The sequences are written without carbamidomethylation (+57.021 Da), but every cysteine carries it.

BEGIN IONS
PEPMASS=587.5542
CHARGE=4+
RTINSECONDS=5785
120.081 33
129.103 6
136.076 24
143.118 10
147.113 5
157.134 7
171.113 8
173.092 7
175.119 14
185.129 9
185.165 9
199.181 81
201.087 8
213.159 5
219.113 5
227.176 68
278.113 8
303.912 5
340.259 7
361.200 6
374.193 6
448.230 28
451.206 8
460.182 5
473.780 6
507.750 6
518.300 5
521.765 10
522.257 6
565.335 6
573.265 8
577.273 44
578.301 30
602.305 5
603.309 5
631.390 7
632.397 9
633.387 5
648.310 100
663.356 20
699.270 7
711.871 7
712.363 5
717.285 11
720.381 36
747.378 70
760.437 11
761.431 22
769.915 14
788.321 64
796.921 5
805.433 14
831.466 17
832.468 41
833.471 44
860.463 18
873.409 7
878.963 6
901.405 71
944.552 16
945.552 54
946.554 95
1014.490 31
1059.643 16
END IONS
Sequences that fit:
#1 EAYNLFAVNGILFNHESPRR | 0.99
Mods: none
Calculated mass: 2346.1869 Da
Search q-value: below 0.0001
Organism: Mus musculus
Interpreted peaks: {"y12^2": 720.381, "F immonium": 120.081, "y9^2": 578.301, "y7^2": 448.230, "Y immonium": 136.076, "y11^2": 663.356, "y14^2": 805.433, "y13^2": 769.915, "y1": 175.119, "y8^2": 521.765, "b5-H2O": 573.265, "b2": 201.087, "y12-NH3^2": 711.871, "a2": 173.092, "y15^2": 878.963, "y14-NH3^2": 796.921, "b4-H2O": 460.182}

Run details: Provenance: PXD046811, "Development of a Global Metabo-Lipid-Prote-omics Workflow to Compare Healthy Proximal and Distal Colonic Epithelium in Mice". Sample organism: Mus musculus. Recorded for this sample: genotype: wild type; health: healthy. Enzymatic digestion was performed using trypsin. Data were collected with HCD fragmentation on Q Exactive HF-X.